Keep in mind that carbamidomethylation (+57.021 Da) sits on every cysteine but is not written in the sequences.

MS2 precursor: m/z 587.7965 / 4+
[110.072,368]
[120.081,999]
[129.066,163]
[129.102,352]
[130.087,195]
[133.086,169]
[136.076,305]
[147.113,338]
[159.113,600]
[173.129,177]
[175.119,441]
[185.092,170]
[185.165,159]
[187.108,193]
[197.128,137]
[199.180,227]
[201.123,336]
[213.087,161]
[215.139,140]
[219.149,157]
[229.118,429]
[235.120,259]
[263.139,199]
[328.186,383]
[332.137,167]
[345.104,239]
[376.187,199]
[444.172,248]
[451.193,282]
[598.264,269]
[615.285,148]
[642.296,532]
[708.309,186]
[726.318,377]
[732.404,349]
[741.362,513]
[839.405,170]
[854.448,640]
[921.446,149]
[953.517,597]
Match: HPDTFQIIDDNVVLVSENHR, firm
Modifications: none | Molecular formula: C102H158N30O34 | Calculated mass: 2347.1557 Da | Precursor mass error: +0.5 ppm | Measured neutral mass: 2347.157 Da | Residues whose order the peaks leave open: H1-P2, D3-T4, I8-V12, S16-H19
What each peak is:
[110.072,368] <H immonium>
[120.081,999] <F immonium>
[129.066,163] <n/a>
[129.102,352] <n/a>
[130.087,195] <n/a>
[133.086,169] <n/a>
[136.076,305] <n/a>
[147.113,338] <n/a>
[159.113,600] <VS-CO internal>
[173.129,177] <n/a>
[175.119,441] <y1+>
[185.092,170] <PD-CO internal>
[185.165,159] <n/a>
[187.108,193] <VS internal>
[197.128,137] <n/a>
[199.180,227] <n/a>
[201.123,336] <ID-CO internal>
[213.087,161] <PD internal>
[215.139,140] <n/a>
[219.149,157] <n/a>
[229.118,429] <ID internal>
[235.120,259] <b2+>
[263.139,199] <n/a>
[328.186,383] <n/a>
[332.137,167] <b3-H2O+>
[345.104,239] <DDN internal>
[376.187,199] <n/a>
[444.172,248] <DDNV internal>
[451.193,282] <b4+>
[598.264,269] <b5+>
[615.285,148] <n/a>
[642.296,532] <y5+>
[708.309,186] <b6-H2O+>
[726.318,377] <b6+>
[732.404,349] <n/a>
[741.362,513] <y6+>
[839.405,170] <b7+>
[854.448,640] <y7+>
[921.446,149] <n/a>
[953.517,597] <y8+>

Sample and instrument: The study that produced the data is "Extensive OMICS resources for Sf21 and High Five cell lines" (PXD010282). Species in the dataset: Spodoptera frugiperda and Trichoplusia ni. Sample details: strain: Sf21; material: cells; extract: tryptic peptides, high pH reversed-phase prefractionated; method: MaxQuant Andromeda peak list, HCD FTMS. The proteins were cleaved with trypsin. Fragment m/z values are singly charged equivalents where a charge could be assigned, and as recorded otherwise.